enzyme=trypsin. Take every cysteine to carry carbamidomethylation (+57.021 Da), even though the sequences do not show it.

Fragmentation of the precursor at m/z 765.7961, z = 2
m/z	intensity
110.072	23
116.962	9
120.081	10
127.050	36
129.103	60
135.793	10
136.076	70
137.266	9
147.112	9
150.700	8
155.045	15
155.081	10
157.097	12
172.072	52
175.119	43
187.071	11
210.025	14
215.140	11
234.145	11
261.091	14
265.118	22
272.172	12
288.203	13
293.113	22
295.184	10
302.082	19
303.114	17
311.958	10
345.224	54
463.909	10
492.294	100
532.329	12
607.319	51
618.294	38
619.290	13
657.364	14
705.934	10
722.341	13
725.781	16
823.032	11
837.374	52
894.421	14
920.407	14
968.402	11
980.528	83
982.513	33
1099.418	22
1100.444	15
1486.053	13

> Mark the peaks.
  120.081 Imm-F
  155.045 b2-NH3
  172.072 b2
  175.119 y1
  288.203 y2
  303.114 b3
  345.224 y3
  492.294 y4
  607.319 y5
  722.341 y6
  837.374 y7
  920.407 y8-CH4SO

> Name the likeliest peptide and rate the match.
{"GNMEDM[+15.9949]DDDFGLR": "near certain, 98%"}

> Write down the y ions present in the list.
y1, y2, y3, y4, y5, y6 and y7.

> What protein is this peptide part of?
Zinc ABC transporter substrate-binding protein (BB468_07575, A0AB36S1Z1, Helicobacter pylori), residues 99 to 111; the same sequence is also encoded elsewhere (other genes: 27).

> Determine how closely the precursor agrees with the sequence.
The computed m/z is 765.7954; the error is therefore +0.9 ppm.